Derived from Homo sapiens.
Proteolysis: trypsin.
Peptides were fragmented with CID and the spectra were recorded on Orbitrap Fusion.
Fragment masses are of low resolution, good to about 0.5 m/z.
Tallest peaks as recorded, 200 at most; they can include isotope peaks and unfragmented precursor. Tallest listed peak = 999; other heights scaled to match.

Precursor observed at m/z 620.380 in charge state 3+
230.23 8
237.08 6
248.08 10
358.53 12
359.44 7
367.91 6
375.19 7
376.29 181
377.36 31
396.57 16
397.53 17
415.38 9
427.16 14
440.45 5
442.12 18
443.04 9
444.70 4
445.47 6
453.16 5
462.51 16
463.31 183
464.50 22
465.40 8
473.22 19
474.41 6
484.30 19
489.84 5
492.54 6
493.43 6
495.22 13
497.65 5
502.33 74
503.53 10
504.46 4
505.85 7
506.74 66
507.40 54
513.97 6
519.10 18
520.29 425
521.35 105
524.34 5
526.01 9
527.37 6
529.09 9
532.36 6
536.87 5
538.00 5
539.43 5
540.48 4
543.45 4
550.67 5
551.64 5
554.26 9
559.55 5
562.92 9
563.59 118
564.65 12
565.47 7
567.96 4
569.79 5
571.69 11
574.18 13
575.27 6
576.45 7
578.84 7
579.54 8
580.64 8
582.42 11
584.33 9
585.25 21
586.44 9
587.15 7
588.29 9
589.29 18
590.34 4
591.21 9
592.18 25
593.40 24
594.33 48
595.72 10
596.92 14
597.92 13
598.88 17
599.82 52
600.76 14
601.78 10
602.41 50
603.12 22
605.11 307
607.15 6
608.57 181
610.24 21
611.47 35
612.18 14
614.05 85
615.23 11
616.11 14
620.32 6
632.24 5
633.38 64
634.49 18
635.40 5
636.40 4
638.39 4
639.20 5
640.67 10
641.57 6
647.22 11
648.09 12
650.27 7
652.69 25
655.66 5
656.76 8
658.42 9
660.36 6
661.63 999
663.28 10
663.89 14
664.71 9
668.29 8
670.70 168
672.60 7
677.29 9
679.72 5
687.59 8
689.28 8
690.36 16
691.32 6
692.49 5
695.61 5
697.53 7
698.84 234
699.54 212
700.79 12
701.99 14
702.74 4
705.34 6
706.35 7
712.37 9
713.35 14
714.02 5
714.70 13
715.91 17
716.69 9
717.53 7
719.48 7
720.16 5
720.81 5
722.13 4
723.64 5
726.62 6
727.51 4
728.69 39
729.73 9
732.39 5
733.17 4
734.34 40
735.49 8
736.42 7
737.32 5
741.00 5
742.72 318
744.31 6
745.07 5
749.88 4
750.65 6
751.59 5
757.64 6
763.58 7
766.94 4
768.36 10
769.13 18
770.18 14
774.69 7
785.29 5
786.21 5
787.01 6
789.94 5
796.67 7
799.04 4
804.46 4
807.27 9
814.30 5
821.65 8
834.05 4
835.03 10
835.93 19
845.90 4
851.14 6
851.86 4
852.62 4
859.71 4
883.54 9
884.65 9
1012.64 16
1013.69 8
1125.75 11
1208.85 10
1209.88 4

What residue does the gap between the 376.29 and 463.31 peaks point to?
The gap comes to 87.02. The residue that fits is serine (S), residue mass 87.03.

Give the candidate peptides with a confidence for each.
(tmt)-ELIQK(ac)ELTIGSK(tmt)
How sure: 0.99

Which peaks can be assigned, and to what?
376.29 y1 | 463.31 y2 | 520.29 y3 | 633.38 y4 | 734.34 y5 | 585.25 b3 | 506.74 b6²⁺ | 563.59 b7²⁺ | 614.05 b8²⁺ | 670.70 b9²⁺ | 698.84 b10²⁺ | 742.72 b11²⁺ | 502.33 y3-H2O | 605.11 b8-H2O²⁺ | 661.63 b9-H2O²⁺ | 377.36 y1 iso1 | 464.50 y2 iso1 | 521.35 y3 iso1 | 586.44 b3 iso1 | 634.49 y4 iso1 | 735.49 y5 iso1